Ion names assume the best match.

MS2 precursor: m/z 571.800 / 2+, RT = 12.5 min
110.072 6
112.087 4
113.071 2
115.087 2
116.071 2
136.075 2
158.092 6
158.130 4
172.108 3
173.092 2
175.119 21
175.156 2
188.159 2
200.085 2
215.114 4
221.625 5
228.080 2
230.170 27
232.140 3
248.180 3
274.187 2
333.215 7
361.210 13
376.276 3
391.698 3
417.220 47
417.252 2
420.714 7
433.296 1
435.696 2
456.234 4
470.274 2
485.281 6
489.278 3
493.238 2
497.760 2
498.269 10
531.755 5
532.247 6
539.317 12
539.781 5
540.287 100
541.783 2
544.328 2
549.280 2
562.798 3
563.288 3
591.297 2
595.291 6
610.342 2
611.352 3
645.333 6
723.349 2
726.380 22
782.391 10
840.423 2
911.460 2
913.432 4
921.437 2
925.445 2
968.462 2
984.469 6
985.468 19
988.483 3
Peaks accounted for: 175.119 y1 +R; 232.140 y2 +G; 417.220 y5 +GGA; 532.247 y6 +D; 645.333 y7 +I; 782.391 y8 +H; 391.698 y8++; 361.210 b1 +[TMT6plex]-M; 498.269 b2 +H; 611.352 b3 +I; 726.380 b4 +D; 840.423 b6 +GG; 420.714 b6++; 911.460 b7 +A; 456.234 b7++; 158.092 y1-NH3; 215.114 y2-NH3; 333.215 a1; 470.274 a2; 562.798 prec-H2O++; 563.288 prec-NH3++; 110.072 immonium H; 112.087 immonium R-NH3; 230.170 intact tag
Match: [TMT6plex]-MHIDGGAGR
Confidence: 99%
Close rivals: none
PTMs: a TMT 6/10/11-plex tag on the N-terminus
Molecular formula: C44[13C]4H80N15[15N]O14S
Calculated monoisotopic mass: 1141.5865 Da
Cleavages seen: 7 of 8
Precursor neutral mass: 1141.585 Da
Order taken from the database: none

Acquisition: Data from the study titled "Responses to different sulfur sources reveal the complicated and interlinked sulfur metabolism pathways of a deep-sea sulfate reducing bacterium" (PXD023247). Sample from Oceanidesulfovibrio marinus. Recorded for this sample: run type: fraction series; strain: CS1; material: cells. The protein sample was treated with trypsin for digestion. Instrument: Q Exactive Plus; fragmentation: HCD.